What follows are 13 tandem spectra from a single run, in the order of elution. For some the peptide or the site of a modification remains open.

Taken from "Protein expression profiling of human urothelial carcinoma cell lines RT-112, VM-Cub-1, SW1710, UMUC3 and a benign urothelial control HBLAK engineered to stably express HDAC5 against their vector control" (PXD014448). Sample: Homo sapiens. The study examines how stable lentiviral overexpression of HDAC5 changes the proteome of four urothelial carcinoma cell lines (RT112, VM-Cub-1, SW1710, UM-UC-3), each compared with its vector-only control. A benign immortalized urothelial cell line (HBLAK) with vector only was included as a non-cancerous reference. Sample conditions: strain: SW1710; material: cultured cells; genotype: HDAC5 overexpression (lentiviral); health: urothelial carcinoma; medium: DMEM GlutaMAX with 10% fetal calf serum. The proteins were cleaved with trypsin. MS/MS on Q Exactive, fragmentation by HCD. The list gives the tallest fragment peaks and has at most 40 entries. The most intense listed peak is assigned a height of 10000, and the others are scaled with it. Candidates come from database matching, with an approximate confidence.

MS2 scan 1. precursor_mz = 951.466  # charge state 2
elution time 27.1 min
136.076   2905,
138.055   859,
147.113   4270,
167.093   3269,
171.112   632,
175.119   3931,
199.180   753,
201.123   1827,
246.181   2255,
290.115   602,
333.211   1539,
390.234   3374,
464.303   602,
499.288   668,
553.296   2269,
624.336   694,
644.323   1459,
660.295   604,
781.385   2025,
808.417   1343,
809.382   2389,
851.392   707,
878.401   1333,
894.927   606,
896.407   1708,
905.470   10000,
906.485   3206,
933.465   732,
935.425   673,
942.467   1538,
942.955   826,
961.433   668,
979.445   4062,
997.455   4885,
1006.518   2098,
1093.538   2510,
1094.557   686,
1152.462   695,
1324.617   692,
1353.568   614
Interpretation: LSLEGDH(cam)STPPSAYGSVK
Conf.: 0.70
Close rivals: something unlisted - 0.30
Assigned peaks: 136.08: imm Y | 147.11: y1+ | 201.12: b2+ | 246.18: y2+ | 333.21: y3+ | 390.23: y4+ | 553.30: y5+ | 624.34: y6+ | 644.32: y12++ | 781.39: a7+ | 808.42: y8+ | 809.38: b7+ | 878.40: b17++ | 894.93: y17++ | 896.41: b8+ | 905.47: y9+ | 942.47: precursor-H2O++ | 942.96: precursor-NH3++ | 979.45: b9-H2O+ | 997.46: b9+ | 1006.52: y10+ | 1093.54: y11+

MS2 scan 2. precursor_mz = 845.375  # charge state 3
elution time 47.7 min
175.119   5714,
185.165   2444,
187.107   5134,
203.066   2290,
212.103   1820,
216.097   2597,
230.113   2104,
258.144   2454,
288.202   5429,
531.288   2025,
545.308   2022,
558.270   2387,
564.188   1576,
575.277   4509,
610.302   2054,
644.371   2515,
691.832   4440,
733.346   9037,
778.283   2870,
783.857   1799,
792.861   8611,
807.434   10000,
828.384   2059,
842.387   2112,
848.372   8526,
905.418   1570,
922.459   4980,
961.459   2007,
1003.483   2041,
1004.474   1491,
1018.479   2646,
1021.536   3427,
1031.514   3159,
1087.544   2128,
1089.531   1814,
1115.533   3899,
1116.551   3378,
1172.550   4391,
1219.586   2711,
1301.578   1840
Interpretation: no peptide assigned

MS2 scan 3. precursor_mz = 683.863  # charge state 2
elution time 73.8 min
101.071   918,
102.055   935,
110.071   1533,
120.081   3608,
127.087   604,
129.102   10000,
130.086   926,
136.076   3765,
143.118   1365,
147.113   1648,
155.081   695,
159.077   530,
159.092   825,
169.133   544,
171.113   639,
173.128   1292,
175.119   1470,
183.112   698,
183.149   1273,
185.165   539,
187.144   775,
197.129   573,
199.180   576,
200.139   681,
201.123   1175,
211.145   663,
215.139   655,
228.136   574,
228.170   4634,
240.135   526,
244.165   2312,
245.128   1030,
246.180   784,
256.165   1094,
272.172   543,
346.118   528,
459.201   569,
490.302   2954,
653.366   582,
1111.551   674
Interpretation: (cam)-VVAC(cam)NLYPFVK
Conf.: 0.75
Close rivals: something unlisted - 0.25
Assigned peaks: 120.08: imm F | 129.10: a1+ | 130.09: y1-NH3+ | 136.08: imm Y | 143.12: VA-CO internal | 147.11: y1+ | 171.11: VA internal | 200.14: NL-CO internal | 228.14: NL internal | 228.17: a2+ | 245.13: PF internal | 246.18: y2+ | 256.17: b2+ | 346.12: AC(cam)N internal | 459.20: AC(cam)NL internal | 490.30: y4+ | 653.37: y5+ | 1111.55: y9+

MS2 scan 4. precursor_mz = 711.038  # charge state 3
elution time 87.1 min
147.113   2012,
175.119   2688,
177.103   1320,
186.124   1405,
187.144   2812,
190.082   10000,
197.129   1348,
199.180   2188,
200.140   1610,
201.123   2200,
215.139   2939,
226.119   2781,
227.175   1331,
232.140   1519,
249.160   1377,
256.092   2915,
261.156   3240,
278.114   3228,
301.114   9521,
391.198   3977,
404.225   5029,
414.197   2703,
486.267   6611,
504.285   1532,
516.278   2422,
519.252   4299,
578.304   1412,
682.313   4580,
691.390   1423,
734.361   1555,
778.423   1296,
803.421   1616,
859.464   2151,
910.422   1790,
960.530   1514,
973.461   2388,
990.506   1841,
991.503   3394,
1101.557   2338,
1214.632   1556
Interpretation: (cam)-DQLIYNLLKEEQTPQNK
Conf.: 0.70
Close rivals: something unlisted - 0.30
Assigned peaks: 147.11: y1+ | 261.16: y2+ | 301.11: b2+ | 391.20: IYN internal | 414.20: b3+ | 486.27: y4+ | 504.29: LIYN internal | 859.46: y14++ | 973.46: y8+ | 1101.56: y9+ | 1214.63: y10+

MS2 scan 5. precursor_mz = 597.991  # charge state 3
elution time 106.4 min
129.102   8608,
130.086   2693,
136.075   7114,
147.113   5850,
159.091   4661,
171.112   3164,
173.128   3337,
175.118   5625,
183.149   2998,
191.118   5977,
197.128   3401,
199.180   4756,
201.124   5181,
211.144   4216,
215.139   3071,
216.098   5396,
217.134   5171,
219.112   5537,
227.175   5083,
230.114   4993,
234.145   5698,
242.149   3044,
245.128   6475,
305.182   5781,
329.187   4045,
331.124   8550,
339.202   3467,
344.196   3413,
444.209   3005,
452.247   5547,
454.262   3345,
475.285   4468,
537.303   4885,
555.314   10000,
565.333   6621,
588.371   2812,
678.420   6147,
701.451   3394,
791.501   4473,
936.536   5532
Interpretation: SQDIPFVSTDIINTLK selected as M+1
Conf.: 0.90
Close rivals: none
Chemical formula: C80H131N19O27 | Monoisotopic mass: 1789.9462 Da | Bonds covered: 7 of 15 | Species: Homo sapiens
Assigned peaks: 129.10: y1-H2O+ | 130.09: y1-NH3+ | 147.11: y1+ | 216.10: b2+ | 331.12: b3+ | 444.21: b4+ | 475.29: y4+ | 588.37: y5+ | 701.45: y6+

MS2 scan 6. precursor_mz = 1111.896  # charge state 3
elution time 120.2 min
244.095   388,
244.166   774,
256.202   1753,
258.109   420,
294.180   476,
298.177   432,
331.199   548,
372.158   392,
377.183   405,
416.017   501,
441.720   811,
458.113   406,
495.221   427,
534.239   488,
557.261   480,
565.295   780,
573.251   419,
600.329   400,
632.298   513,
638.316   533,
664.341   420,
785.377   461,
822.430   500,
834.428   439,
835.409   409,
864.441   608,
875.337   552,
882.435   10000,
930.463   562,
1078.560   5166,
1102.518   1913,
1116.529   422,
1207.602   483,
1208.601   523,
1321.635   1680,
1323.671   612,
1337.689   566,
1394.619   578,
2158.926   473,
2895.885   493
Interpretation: GIFTGSSGLQIVYLSGTESLNEPVPGYSFSPK selected as M+2
Conf.: 0.90
Close rivals: none
Chemical formula: C152H231N35O49 | Monoisotopic mass: 3330.6660 Da | Bonds covered: 9 of 31 | Species: Homo sapiens
Assigned peaks: 244.17: y2+ | 294.18: PVP internal | 331.20: y3+ | 441.72: y8++ | 565.30: y5+ | 632.30: b7-H2O+ | 785.38: y7+ | 864.44: y8-H2O+ | 882.44: y8+ | 930.46: b10-H2O+ | 1078.56: y10+ | 1207.60: y11+ | 1208.60: y11+ isotope | 1321.64: y12+ | 1323.67: b13+

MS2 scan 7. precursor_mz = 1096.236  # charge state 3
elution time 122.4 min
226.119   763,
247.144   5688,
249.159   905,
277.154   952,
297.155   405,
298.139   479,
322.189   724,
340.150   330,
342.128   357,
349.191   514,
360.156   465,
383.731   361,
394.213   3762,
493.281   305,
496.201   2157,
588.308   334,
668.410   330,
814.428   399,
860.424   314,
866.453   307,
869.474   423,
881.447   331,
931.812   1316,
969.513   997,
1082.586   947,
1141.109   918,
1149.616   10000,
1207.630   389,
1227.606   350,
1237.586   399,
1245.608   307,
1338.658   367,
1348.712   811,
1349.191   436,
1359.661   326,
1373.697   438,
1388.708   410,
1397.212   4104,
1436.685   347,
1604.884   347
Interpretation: FVFVPGPEDPGFGSILPRPPLAESITNEFR selected as M+1
Conf.: 0.40
Close rivals: something unlisted - 0.60
Assigned peaks: 226.12: y3++ | 247.14: b2+ | 322.19: y2+ | 342.13: PED internal | 394.21: b3+ | 493.28: b4+ | 496.20: PGPED internal | 1141.11: y21-NH3++ | 1149.62: y21++ | 1373.70: y12+ | 1388.71: y26-NH3++ | 1397.21: y26++

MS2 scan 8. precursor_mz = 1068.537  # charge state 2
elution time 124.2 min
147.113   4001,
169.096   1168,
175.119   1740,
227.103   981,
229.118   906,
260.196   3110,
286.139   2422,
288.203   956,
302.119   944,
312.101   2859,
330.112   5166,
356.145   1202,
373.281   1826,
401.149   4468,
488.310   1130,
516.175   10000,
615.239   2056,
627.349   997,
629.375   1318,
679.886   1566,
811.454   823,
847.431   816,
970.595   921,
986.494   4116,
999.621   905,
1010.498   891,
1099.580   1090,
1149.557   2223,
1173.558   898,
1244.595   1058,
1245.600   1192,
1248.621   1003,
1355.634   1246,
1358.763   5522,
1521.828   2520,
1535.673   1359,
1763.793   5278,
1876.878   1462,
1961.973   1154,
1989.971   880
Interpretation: C(pyrocam)SVADVYPFDRLEIDLLK
Conf.: 0.70
Close rivals: something unlisted - 0.30
Assigned peaks: 147.11: y1+ | 229.12: ID internal | 260.20: y2+ | 286.14: VAD internal | 302.12: a3+ | 312.10: b3-H2O+ | 330.11: b3+ | 373.28: y3+ | 401.15: b4+ | 488.31: y4+ | 516.18: b5+ | 615.24: b6+ | 679.89: y11++ | 999.62: y8+ | 1358.76: y11+ | 1521.83: y12+ | 1535.67: b13+ | 1763.79: b15+ | 1876.88: b16+ | 1961.97: a17+ | 1989.97: b17+

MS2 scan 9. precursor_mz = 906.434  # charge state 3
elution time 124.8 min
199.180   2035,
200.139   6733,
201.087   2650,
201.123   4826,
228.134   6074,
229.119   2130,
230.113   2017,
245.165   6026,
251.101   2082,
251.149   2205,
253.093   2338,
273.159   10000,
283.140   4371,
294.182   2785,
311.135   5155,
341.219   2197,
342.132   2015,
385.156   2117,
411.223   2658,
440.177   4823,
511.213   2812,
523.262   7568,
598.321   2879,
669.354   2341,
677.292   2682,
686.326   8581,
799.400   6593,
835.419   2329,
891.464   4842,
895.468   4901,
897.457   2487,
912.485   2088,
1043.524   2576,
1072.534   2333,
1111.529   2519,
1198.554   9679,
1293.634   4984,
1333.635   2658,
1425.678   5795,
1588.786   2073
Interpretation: NIEGFVDLSDYQGGFC(cam)ILYGGFSR selected as M+3
Conf.: 0.85
Close rivals: something unlisted - 0.15
Chemical formula: C123H176N30O38S | Monoisotopic mass: 2713.2483 Da | Bonds covered: 6 of 23 | Species: Homo sapiens
Assigned peaks: 200.14: a2+ | 228.13: b2+ | 523.26: y5+ | 686.33: y6+ | 895.47: y8-NH3+ | 912.49: y8+ | 1072.53: y9+ | 1333.64: y12+

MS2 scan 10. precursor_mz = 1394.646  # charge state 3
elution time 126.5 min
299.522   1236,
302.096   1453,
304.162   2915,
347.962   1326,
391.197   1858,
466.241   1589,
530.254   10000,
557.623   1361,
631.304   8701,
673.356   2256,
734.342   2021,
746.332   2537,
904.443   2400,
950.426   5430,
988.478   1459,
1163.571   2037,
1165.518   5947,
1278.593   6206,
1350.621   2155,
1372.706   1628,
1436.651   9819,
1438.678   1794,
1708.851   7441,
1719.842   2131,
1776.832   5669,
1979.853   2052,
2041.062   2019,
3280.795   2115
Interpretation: VYQAIEEADFFAIDGEFSGISDGPSVSALTNGFDTPEER selected as M+1
Conf.: 0.90
Close rivals: none
Chemical formula: C185H270N44O67 | Monoisotopic mass: 4179.9073 Da | Bonds covered: 12 of 38 | Species: Homo sapiens
Assigned peaks: 302.10: DGE internal | 304.16: y2+ | 391.20: b3+ | 530.25: y4+ | 631.30: y5+ | 746.33: y6+ | 904.44: b8+ | 950.43: y8+ | 1165.52: y10+ | 1278.59: y11+ | 1436.65: y13+ | 1719.84: y16+ | 1776.83: y17+

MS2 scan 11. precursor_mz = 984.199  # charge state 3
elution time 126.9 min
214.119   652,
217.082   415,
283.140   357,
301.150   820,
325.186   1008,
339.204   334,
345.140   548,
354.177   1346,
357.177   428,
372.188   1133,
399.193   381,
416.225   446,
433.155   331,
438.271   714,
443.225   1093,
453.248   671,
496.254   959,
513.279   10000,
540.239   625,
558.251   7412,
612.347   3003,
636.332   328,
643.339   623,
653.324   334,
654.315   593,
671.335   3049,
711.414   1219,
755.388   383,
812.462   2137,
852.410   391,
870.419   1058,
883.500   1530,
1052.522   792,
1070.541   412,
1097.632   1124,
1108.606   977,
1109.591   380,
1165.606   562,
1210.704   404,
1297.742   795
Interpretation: (cam)-VGSAADIPINISETDLSLLTATVVPPSGR
Conf.: 0.75
Close rivals: something unlisted - 0.25
Assigned peaks: 214.12: b2+ | 217.08: SE internal | 283.14: b3-H2O+ | 301.15: b3+ | 325.19: PIN internal | 345.14: SAAD internal | 354.18: b4-H2O+ | 372.19: b4+ | 416.23: y4+ | 433.16: SETD internal | 438.27: IPIN internal | 443.23: b5+ | 496.25: y5-NH3+ | 513.28: y5+ | 540.24: b6-H2O+ | 558.25: b6+ | 612.35: y6+ | 643.34: a7+ | 653.32: b7-H2O+ | 671.34: b7+ | 711.41: y7+ | 812.46: y8+ | 883.50: y9+ | 1097.63: y11+ | 1108.61: b11+ | 1210.70: y12+ | 1297.74: y13+

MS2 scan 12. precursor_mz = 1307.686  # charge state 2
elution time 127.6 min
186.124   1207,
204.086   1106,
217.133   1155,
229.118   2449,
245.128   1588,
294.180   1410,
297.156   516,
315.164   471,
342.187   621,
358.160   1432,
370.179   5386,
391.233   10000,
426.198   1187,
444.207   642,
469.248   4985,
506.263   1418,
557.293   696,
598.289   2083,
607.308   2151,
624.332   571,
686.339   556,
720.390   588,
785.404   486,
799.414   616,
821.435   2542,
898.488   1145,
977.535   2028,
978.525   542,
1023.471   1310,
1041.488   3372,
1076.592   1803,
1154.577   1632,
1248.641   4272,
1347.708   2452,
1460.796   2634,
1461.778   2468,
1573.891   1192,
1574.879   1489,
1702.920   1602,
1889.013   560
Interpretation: C(pyrocam)IIVEEGKEILVGDVGVTITDPFK
Conf.: 0.70
Close rivals: something unlisted - 0.30
Assigned peaks: 186.12: GK internal | 217.13: PF-CO internal | 229.12: VE internal | 245.13: PF internal | 294.18: y2+ | 297.16: EGK-H2O internal | 315.16: EGK internal | 342.19: a3+ | 358.16: VEE internal | 370.18: b3+ | 391.23: y3+ | 444.21: EEGK internal | 469.25: b4+ | 506.26: y4+ | 598.29: b5+ | 607.31: y5+ | 720.39: y6+ | 821.44: y7+ | 977.54: y9+ | 1023.47: b9-H2O+ | 1041.49: b9+ | 1076.59: y10+ | 1154.58: b10+ | 1248.64: y12+ | 1347.71: y13+ | 1460.80: y14+ | 1573.89: y15+ | 1702.92: y16+

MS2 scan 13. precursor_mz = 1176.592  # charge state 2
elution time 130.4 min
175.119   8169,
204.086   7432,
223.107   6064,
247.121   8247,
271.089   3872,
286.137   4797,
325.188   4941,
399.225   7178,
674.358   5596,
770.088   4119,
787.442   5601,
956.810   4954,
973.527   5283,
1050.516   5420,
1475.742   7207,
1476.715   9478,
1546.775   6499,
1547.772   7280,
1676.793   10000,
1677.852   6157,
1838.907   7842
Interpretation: GLLDLYEASQESAWLEWALR selected as M+2
Conf.: 0.60
Close rivals: GLLDLYEASQ(deam)ESAWLEWALR selected as M+1 - 0.30
A deamidated peptide is hard to tell from a heavier isotope of the unmodified one.
Species: Homo sapiens
Assigned peaks, taking the likeliest candidate: 175.12: y1+ | 399.23: b4+ | 674.36: y5+ | 787.44: y6+ | 973.53: y7+ | 1475.74: y12+ | 1546.78: y13+ | 1547.77: y13+ isotope | 1676.79: b15+ | 1838.91: y15+